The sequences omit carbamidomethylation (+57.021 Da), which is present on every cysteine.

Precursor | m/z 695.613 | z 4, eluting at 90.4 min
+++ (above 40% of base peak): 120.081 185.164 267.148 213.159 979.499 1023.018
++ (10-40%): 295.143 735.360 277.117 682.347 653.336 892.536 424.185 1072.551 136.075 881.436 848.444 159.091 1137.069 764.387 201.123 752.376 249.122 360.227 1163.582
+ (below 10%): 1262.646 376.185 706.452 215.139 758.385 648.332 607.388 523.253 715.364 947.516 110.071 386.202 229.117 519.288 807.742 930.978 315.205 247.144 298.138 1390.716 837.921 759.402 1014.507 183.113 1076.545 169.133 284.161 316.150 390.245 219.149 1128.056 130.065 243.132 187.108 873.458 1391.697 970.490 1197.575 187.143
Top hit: LVFFEVSPVSFHQVSEVLSEEKSR (confidence 99%)
Calculated monoisotopic mass: 2778.4228 Da; From protein: Prolyl 3-hydroxylase OGFOD1 (OGFOD1, Q8N543); Neutral mass: 2778.423 Da; Residues the ladder does not order: L1-V2, K22-R24
Fragment annotation: {"imm H": 110.071, "imm F": 120.081, "LS-H2O internal": 183.113, "a2": 185.164, "VS internal": 187.108, "LS internal": 201.123, "b2": 213.159, "VF-CO internal": 219.149, "EV internal": 229.117, "VF internal": 247.144, "FE-CO internal": 249.122, "FF-CO internal": 267.148, "FE internal": 277.117, "VSP internal": 284.161, "FF internal": 295.143, "y5-NH3^2+": 316.150, "b3": 360.227, "FEV internal": 376.185, "y3": 390.245, "FFE internal": 424.185, "y4": 519.288, "VFFE internal": 523.253, "y5": 648.332, "y17^3+": 653.336, "y18^3+": 682.347, "y19^3+": 715.364, "y6": 735.360, "y20^3+": 758.385, "b13^2+": 759.402, "y13^2+": 764.387, "y14^2+": 837.921, "y7": 848.444, "y15^2+": 881.436, "y16^2+": 930.978, "y8": 947.516, "y17-H2O^2+": 970.490, "y17^2+": 979.499, "y18-NH3^2+": 1014.507, "y18^2+": 1023.018, "y19^2+": 1072.551, "y9": 1076.545, "y20-H2O^2+": 1128.056, "y20^2+": 1137.069, "y10": 1163.582, "y11": 1262.646, "y12": 1390.716}

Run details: Sample from Homo sapiens. Cleaved with trypsin. Ions fragmented via HCD.